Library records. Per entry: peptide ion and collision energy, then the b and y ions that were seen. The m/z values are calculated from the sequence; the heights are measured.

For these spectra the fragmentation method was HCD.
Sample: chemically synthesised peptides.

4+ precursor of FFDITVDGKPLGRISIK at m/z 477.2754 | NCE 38
147.113 24 y1
260.197 3 y2
295.144 5 b2
410.171 11 b3
442.290 26 y8++
534.848 12 y10++
592.362 16 y11++
641.896 8 y12++
673.436 10 y6
692.420 26 y13++
786.520 8 y7
806.475 4 y15++
883.572 100 y8
1068.689 7 y10
1183.716 10 y11

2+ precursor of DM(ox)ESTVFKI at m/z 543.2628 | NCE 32
132.102 23 y1
260.197 100 y2
263.070 87 b2
392.112 42 b3
407.265 56 y3
479.144 10 b4
485.749 7 y8++
506.334 18 y4
580.192 3 b5
607.381 20 y5
679.260 7 b6
694.413 54 y6
823.456 74 y7
826.329 3 b7

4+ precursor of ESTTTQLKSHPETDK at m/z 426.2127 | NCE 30
147.113 26 y1
217.082 2 b2
295.145 100 y5++
363.187 24 y3
394.875 3 y10+++
407.190 4 y7++
428.558 42 y11+++
462.240 43 y12+++
471.238 19 y8++
492.230 9 y4
495.923 19 y13+++
527.780 24 y9++
589.283 57 y5
591.809 16 y10++
642.333 37 y11++
692.857 13 y12++
726.342 3 y6
813.374 18 y7
941.469 4 y8
1054.553 4 y9

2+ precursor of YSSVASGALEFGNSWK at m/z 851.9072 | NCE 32
147.113 7 y1
251.103 30 b2
333.192 13 y2
338.135 16 b3
420.224 17 y3
437.203 6 b4
508.240 3 b5
534.267 13 y4
591.289 43 y5
598.291 1 y11++
723.331 3 b8
738.357 65 y6
867.400 47 y7
980.484 47 y8
1051.521 25 y9
1108.542 67 y10
1195.574 100 y11
1266.611 93 y12
1365.680 12 y13
1452.712 10 y14
1539.744 6 y15

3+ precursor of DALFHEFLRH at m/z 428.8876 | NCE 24
156.077 9 y1
187.071 21 b2
213.135 1 y3++
286.669 1 y4++
300.155 3 b3
312.178 3 y2
351.190 5 y5++
419.720 50 y6++
493.254 79 y7++
549.796 100 y8++
565.293 2 b9++
572.330 9 y4
585.314 13 y9++
701.373 17 y5
713.325 1 b6
838.432 4 y6
860.394 1 b7
985.500 1 y7

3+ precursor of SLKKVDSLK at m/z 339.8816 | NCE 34
147.113 100 y1
201.123 21 b2
260.197 28 y2
278.694 2 b5++
329.218 5 b3
336.208 3 b6++
345.213 8 y6++
347.229 55 y3
379.724 4 b7++
409.261 30 y7++
457.313 9 b4
462.256 58 y4
465.803 5 y8++
556.382 9 b5
561.324 72 y5
671.409 26 b6
689.419 75 y6
758.441 5 b7
817.514 6 y7

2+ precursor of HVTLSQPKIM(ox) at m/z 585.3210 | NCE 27
166.053 13 y1
237.135 100 b2
279.137 15 y2
338.182 10 b3
382.208 1 b7++
407.232 3 y3
446.256 4 b8++
451.266 6 b4
502.798 27 b9++
504.285 44 y4
538.298 5 b5
632.344 4 y5
666.357 24 b6
719.376 15 y6
763.410 1 b7
832.460 11 y7
891.505 8 b8
933.507 99 y8
1004.589 2 b9
1032.576 15 y9

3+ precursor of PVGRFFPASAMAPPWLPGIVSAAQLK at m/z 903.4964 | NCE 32
147.113 9 y1
197.128 3 b2
254.150 1 b3
260.197 10 y2
352.698 1 b6++
388.255 6 y3
401.224 3 b7++
410.251 3 b4
436.742 5 b8++
459.293 9 y4
480.259 14 b9++
492.298 13 y10++
515.777 25 b10++
530.330 4 y5
548.840 2 y11++
557.319 2 b5
581.297 7 b11++
616.816 7 b12++
617.362 14 y6
665.342 5 b13++
690.406 5 y13++
704.388 10 b6
713.869 3 b14++
716.430 12 y7
738.932 100 y14++
801.441 1 b7
806.908 2 b15++
829.514 3 y8
863.450 2 b16++
872.478 5 b8
886.536 7 y9
959.510 4 b9
983.588 82 y10
1030.547 20 b10
1096.672 8 y11
1161.587 14 b11
1232.625 67 b12
1282.752 5 y12
1379.805 13 y13
1476.857 16 y14
1725.893 2 b16

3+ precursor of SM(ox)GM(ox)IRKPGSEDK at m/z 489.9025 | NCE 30
147.113 19 y1
235.075 7 b2
262.140 21 y2
316.648 5 y6++
458.746 5 y8++
588.806 9 y10++
603.784 8 b11++
617.316 100 y11++
632.289 15 y6
661.297 7 b12++
690.834 9 y12++

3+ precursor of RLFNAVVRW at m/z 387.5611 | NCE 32
205.097 6 y1
270.192 27 b2
361.198 14 y2
417.261 32 b3
460.267 100 y3
531.304 56 b4
559.335 40 y4
602.341 34 b5
630.372 11 y5

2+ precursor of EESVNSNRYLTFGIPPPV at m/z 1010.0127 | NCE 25
215.139 8 y2
259.092 1 b2
312.192 17 y3
409.245 100 y4
720.841 1 b12++
749.352 2 b13++
805.894 1 b14++
854.420 1 b15++
916.412 1 b8
1192.559 1 b10
1293.607 1 b11
1440.675 1 b12
1497.697 2 b13
1610.781 61 b14
1707.834 1 b15

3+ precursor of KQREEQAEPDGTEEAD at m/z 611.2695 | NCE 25
134.045 18 y1
205.082 30 y2
334.124 4 y3
400.206 1 b6++
435.725 1 b7++
463.167 1 y4
500.246 12 b8++
548.773 1 b9++
606.286 6 b10++
634.797 7 b11++
685.321 28 b12++
749.842 61 b13++
799.406 1 b6
814.363 100 b14++
833.316 2 y8
849.882 18 b15++
870.443 1 b7
999.485 2 b8
1211.565 1 b10

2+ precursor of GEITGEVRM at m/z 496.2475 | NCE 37
150.058 2 y1
187.071 35 b2
296.150 1 y5++
300.155 5 b3
306.159 5 y2
346.673 1 y6++
401.203 4 b4
405.228 34 y3
421.722 1 b8++
534.270 7 y4
591.292 59 y5
692.340 100 y6
805.424 21 y7